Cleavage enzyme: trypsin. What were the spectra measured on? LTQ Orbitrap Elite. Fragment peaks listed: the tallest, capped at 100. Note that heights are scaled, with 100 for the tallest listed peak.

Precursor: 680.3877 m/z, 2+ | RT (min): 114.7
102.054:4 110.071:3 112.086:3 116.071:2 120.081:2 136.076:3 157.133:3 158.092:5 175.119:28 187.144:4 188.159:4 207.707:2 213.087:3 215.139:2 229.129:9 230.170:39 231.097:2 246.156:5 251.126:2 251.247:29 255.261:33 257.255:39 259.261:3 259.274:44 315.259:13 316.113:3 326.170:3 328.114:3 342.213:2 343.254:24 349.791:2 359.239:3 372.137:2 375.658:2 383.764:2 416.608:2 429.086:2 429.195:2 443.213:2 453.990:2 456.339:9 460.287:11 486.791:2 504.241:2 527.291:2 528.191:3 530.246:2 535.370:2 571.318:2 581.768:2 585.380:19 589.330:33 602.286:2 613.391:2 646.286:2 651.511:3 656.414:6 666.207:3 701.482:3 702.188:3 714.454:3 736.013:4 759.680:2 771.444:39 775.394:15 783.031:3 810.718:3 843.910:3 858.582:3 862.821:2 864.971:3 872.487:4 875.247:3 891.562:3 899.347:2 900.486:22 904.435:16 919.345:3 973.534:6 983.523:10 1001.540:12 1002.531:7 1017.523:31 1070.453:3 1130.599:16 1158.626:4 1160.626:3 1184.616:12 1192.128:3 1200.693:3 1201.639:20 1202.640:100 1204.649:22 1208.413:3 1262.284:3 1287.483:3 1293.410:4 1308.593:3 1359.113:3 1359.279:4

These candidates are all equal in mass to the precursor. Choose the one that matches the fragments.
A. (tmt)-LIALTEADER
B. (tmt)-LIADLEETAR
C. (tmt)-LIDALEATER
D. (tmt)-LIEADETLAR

(tmt)-LIEADETLAR, labeled D.

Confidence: 99%
Labelled peaks: 102.054 [Imm-E] | 112.086 [Imm-R-NH3] | 158.092 [y1-NH3] | 175.119 [y1] | 229.129 [y2-NH3] | 230.170 [whole tag] | 246.156 [y2] | 315.259 [a1] | 316.113 [int. EAD] | 342.213 [y3-NH3] | 343.254 [b1] | 359.239 [y3] | 429.195 [int. IEAD] | 456.339 [b2] | 460.287 [y4] | 571.318 [y5-H2O] | 585.380 [b3] | 589.330 [y5] | 656.414 [b4] | 771.444 [b5] | 775.394 [y7] | 872.487 [a6] | 900.486 [b6] | 904.435 [y8] | 973.534 [a7] | 983.523 [b7-H2O] | 1001.540 [b7] | 1017.523 [y9]